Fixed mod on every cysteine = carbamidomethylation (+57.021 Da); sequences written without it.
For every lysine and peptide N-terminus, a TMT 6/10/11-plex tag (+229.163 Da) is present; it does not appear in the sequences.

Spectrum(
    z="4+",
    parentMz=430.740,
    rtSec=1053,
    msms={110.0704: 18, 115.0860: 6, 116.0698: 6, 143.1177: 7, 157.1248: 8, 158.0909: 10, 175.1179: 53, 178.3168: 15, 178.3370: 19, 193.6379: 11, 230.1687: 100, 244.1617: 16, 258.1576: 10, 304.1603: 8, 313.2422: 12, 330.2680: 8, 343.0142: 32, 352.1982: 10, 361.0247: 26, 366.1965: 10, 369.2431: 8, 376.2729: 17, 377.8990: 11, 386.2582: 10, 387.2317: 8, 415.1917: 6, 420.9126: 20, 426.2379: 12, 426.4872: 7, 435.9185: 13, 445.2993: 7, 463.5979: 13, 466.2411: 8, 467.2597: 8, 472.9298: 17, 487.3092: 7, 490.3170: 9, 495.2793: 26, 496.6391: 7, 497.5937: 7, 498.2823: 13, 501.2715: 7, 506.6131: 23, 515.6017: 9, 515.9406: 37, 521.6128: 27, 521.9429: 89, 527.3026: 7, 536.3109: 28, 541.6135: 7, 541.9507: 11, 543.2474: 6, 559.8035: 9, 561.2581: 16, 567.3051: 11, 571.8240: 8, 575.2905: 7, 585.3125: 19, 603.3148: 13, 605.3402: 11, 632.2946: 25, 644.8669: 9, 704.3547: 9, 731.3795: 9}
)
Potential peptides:
#1 RESEKAEQER	confident
Mods: only the fixed ones; Chemical formula: C65[13C]8H124N20[15N]2O25; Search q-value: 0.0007; From protein: Isoform 2 of Epidermal growth factor receptor substrate 15-like 1 (EPS15L1, Q9UBC2-2); Protein positions: 875-884; Precursor neutral mass: 1718.931 Da
Interpreted peaks:
| m/z | ion |
|---|---|
| 175.1179 | y1+ |
| 304.1603 | y2+ |
| 561.2581 | y4+ |
| 632.2946 | y5+ |
| 495.2793 | y6++ |
| 559.8035 | y7++ |
| 603.3148 | y8++ |
| 193.6379 | b1++ |
| 258.1576 | b2++ |
| 731.3795 | b4+ |
| 366.1965 | b4++ |
| 387.2317 | b6+++ |
| 644.8669 | b7++ |
| 472.9298 | b8+++ |
| 515.9406 | b9+++ |
| 158.0909 | y1-NH3+ |
| 415.1917 | y3-NH3+ |
| 543.2474 | y4-H2O+ |
| 498.2823 | b2-NH3+ |
| 585.3125 | b3-NH3+ |
| 536.3109 | b5-NH3++ |
| 571.8240 | b6-NH3++ |
| 487.3092 | a2+ |
| 426.2379 | precursor-H2O++++ |
| 426.4872 | precursor-NH3++++ |
| 230.1687 | whole tag |

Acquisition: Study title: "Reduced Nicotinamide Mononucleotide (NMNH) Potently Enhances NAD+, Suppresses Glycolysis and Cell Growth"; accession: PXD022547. The sample was obtained from Homo sapiens. The sample: material: cultured cells. Proteins were cut into peptides with trypsin. Peptides were fragmented with HCD and the spectra were recorded on Orbitrap Fusion Lumos.